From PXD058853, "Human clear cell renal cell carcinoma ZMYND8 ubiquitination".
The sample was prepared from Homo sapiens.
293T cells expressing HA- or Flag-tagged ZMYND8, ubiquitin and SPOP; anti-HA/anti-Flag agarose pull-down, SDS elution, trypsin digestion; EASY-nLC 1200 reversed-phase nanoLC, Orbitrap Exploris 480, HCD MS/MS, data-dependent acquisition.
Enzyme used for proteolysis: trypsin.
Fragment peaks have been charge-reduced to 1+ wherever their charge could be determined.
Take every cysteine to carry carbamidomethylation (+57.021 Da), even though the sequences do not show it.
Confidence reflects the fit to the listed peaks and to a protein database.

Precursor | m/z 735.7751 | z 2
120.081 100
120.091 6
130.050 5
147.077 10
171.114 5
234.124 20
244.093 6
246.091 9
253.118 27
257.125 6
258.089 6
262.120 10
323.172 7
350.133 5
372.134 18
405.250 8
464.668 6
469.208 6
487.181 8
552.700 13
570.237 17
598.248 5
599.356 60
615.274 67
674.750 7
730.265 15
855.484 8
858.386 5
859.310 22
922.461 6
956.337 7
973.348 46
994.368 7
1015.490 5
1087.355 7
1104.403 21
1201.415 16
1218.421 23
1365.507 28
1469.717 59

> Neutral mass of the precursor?
(m/z − 1.00728) × 2 = 1469.536 Da.

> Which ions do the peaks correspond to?
253.118,y(2) +FS
258.089,b(2) +CP
372.134,b(3) +N
570.237,b(5) +PT
730.265,b(6) +C
859.310,b(7) +E
973.348,b(8) +N
1104.403,b(9) +M
1218.421,b(10) +N
1365.507,b(11) +F
350.133,y(3)-NH3
956.337,b(8)-NH3
1087.355,b(9)-NH3
1201.415,b(10)-NH3
234.124,internal NF-CO
244.093,internal EN
246.091,internal NM
262.120,internal NF
120.081,F immonium

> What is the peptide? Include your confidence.
CPNPTCENMNFS
Confidence: very high, 98%
Close rivals: none